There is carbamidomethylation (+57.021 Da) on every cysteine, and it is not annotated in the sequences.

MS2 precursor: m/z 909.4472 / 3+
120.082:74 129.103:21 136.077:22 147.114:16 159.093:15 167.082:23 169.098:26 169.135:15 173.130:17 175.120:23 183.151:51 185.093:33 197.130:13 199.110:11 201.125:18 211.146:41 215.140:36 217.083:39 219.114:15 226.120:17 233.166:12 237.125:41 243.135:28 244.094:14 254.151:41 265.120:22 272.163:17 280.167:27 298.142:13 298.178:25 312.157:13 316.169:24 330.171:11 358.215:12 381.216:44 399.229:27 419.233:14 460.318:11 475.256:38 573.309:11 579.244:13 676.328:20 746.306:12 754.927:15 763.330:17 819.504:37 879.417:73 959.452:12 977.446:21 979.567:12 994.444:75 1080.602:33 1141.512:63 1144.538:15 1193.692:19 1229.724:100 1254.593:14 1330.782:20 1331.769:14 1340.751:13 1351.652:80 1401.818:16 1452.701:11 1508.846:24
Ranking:
#1 TYANETTPVPSITPLFN(+0.98)GANWFER, 90%
Formula: C125H180N30O39
Monoisotopic mass: 2725.3024 Da
Precursor mass error: +6.4 ppm
Explained intensity: 44%
Backbone bonds with an ion: 10 of 23
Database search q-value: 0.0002
Taxon: Candida albicans
Measured neutral mass: 2725.320 Da
Identified fragments: {"1351.652": "y(11)", "994.444": "y(8)", "120.082": "immonium F", "879.417": "y(7)", "1141.512": "y(9)", "381.216": "int(PVPS)", "237.125": "a(2)", "399.229": "int(TTPV)", "280.167": "int(TPV-H2O)", "298.178": "int(TPV)", "175.120": "y(1)", "265.120": "b(2)", "136.077": "immonium Y", "676.328": "y(11)^2", "763.330": "b(7)-H2O", "226.120": "y(3)^2", "159.093": "immonium W", "244.094": "int(N(+0.98)GA)", "1254.593": "y(10)", "579.244": "b(5)", "358.215": "int(PLF)", "959.452": "b(9)-H2O", "1452.701": "y(12)"}

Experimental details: The sample was prepared from Candida albicans. Sample details: material: isolated mitochondria; extract: FASP trypsin digest. The protein sample was treated with trypsin for digestion. Fragmentation by HCD; spectra measured on LTQ Orbitrap Elite.